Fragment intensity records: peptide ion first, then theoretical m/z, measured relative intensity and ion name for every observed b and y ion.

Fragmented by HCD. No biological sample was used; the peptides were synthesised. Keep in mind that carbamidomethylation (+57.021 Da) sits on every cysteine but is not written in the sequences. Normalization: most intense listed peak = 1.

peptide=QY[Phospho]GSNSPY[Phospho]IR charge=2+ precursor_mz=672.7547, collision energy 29
> 175.119 / 0.180 y1+
> 288.203 / 0.140 y2+
> 372.096 / 0.130 b2+
> 429.117 / 0.020 b3+
> 487.211 / 0.040 y8++
> 531.233 / 0.110 y3+
> 628.285 / 1.000 y4+
> 630.192 / 0.030 b5+
> 715.317 / 0.530 y5+
> 829.360 / 0.230 y6+
> 916.392 / 0.130 y7+
> 973.414 / 0.420 y8+
> 1216.444 / 0.040 y9+

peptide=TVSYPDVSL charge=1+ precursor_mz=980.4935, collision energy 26
> 201.123 / 0.050 b2+
> 288.155 / 0.050 b3+
> 318.202 / 0.030 y3+
> 451.219 / 0.030 b4+
> 530.282 / 1.000 y5+
> 663.298 / 0.030 b6+
> 693.345 / 0.150 y6+
> 762.367 / 0.090 b7+
> 780.377 / 0.060 y7+
> 849.399 / 0.020 b8+

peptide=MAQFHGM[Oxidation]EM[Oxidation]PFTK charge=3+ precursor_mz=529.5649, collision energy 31
> 147.113 / 0.140 y1+
> 203.085 / 0.200 b2+
> 248.160 / 0.200 y2+
> 331.143 / 0.040 b3+
> 395.229 / 0.030 y3+
> 474.689 / 0.020 b8++
> 492.282 / 0.260 y4+
> 548.206 / 0.010 b9++
> 555.241 / 0.270 y9++
> 628.776 / 0.260 y10++
> 639.317 / 0.070 y5+
> 692.805 / 0.170 y11++
> 728.323 / 1.000 y12++
> 768.360 / 0.050 y6+
> 915.395 / 0.030 y7+
> 972.417 / 0.190 y8+
> 1109.475 / 0.080 y9+
> 1256.544 / 0.010 y10+

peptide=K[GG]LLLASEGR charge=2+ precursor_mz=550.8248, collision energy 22
> 232.140 / 0.120 y2+
> 356.229 / 0.400 b2+
> 361.183 / 0.050 y3+
> 448.215 / 0.240 y4+
> 469.313 / 0.450 b3+
> 519.252 / 0.450 y5+
> 582.397 / 0.220 b4+
> 632.336 / 0.560 y6+
> 653.434 / 0.180 b5+
> 740.466 / 0.040 b6+
> 745.420 / 1.000 y7+
> 858.504 / 0.090 y8+
> 869.509 / 0.070 b7+

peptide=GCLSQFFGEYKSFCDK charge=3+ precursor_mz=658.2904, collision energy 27
> 147.113 / 0.050 y1+
> 218.059 / 0.470 b2+
> 262.140 / 0.020 y2+
> 331.143 / 0.090 b3+
> 418.175 / 0.020 b4+
> 422.170 / 0.030 y3+
> 474.218 / 0.020 y7++
> 567.250 / 0.070 y9++
> 569.239 / 0.020 y4+
> 640.784 / 0.120 y10++
> 656.271 / 0.080 y5+
> 714.319 / 0.280 y11++
> 778.348 / 0.170 y12++
> 784.366 / 0.040 y6+
> 821.864 / 1.000 y13++
> 878.406 / 0.790 y14++
> 947.429 / 0.050 y7+
> 1076.472 / 0.020 y8+
> 1133.493 / 0.110 y9+
> 1280.562 / 0.070 y10+
> 1427.630 / 0.040 y11+

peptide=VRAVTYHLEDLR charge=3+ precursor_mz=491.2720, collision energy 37
> 175.119 / 0.170 y1+
> 256.177 / 0.030 b2+
> 288.203 / 1.000 y2+
> 327.214 / 0.020 b3+
> 391.711 / 0.080 y6++
> 403.230 / 0.070 y3+
> 414.230 / 0.130 b7++
> 426.282 / 0.060 b4+
> 470.772 / 0.020 b8++
> 527.330 / 0.200 b5+
> 532.273 / 0.190 y4+
> 535.293 / 0.020 b9++
> 592.807 / 0.060 b10++
> 645.357 / 0.410 y5+
> 690.393 / 0.590 b6+
> 782.416 / 0.080 y6+
> 827.452 / 0.070 b7+
> 945.479 / 0.010 y7+

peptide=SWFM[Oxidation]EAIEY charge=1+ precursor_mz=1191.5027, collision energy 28
> 274.119 / 0.210 b2+
> 421.187 / 0.310 b3+
> 424.208 / 0.030 y3+
> 568.222 / 0.360 b4+
> 697.265 / 0.400 b5+
> 768.302 / 1.000 b6+
> 771.323 / 0.050 y6+
> 881.386 / 0.360 b7+
> 918.391 / 0.040 y7+
> 1010.429 / 0.150 b8+

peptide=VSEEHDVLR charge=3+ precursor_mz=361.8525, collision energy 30
> 175.119 / 0.380 y1+
> 187.108 / 0.060 b2+
> 288.203 / 0.220 y2+
> 320.182 / 0.880 y5++
> 384.704 / 0.250 y6++
> 387.271 / 0.460 y3+
> 449.225 / 0.120 y7++
> 492.741 / 0.940 y8++
> 502.298 / 1.000 y4+
> 639.357 / 0.730 y5+
> 697.279 / 0.100 b6+
> 768.400 / 0.620 y6+
> 897.442 / 0.040 y7+

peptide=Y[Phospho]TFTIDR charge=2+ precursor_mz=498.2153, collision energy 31
> 175.119 / 0.240 y1+
> 290.146 / 0.230 y2+
> 326.177 / 0.020 y5++
> 345.085 / 0.170 b2+
> 403.230 / 0.280 y3+
> 504.278 / 0.710 y4+
> 593.201 / 0.030 b4+
> 651.346 / 1.000 y5+
> 752.394 / 0.190 y6+